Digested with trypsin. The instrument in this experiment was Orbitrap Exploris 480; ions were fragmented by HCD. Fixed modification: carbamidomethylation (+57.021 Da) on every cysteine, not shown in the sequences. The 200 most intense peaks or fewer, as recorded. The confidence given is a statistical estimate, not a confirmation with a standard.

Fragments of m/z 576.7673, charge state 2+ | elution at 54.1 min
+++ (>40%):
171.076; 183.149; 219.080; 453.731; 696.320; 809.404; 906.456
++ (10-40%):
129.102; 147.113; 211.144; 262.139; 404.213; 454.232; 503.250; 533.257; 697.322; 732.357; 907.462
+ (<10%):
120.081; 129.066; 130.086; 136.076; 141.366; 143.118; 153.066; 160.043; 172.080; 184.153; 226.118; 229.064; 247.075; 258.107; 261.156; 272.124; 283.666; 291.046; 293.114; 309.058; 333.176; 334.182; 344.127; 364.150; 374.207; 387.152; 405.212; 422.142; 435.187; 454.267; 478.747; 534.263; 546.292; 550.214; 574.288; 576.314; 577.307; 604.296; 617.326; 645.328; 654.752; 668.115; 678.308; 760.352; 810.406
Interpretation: DMPIYEAADK
Confidence: 0.99
Chemical formula: C50H77N11O18S
Precursor error: +2.7 ppm
Intensity explained: 80%
Precursor neutral mass: 1151.520 Da
Peak annotations: 147.113 -> y1, 262.139 -> y2, 333.176 -> y3, 404.213 -> y4, 533.257 -> y5, 696.320 -> y6, 809.404 -> y7, 906.456 -> y8, 453.731 -> y8^2+, 247.075 -> b2, 344.127 -> b3, 129.102 -> y1-H2O, 130.086 -> y1-NH3, 678.308 -> y6-H2O, 229.064 -> b2-H2O, 219.080 -> a2, 183.149 -> internal PI-CO, 211.144 -> internal PI, 258.107 -> internal AAD, 272.124 -> internal EAA, 293.114 -> internal YE, 364.150 -> internal YEA, 374.207 -> internal PIY, 387.152 -> internal EAAD, 435.187 -> internal YEAA, 503.250 -> internal PIYE, 574.288 -> internal PIYEA, 645.328 -> internal PIYEAA, 136.076 -> immonium Y, 184.153 -> internal PI-CO isotope, 334.182 -> y3 isotope, 454.232 -> y8^2+ isotope, 534.263 -> y5 isotope, 697.322 -> y6 isotope, 810.406 -> y7 isotope, 907.462 -> y8 isotope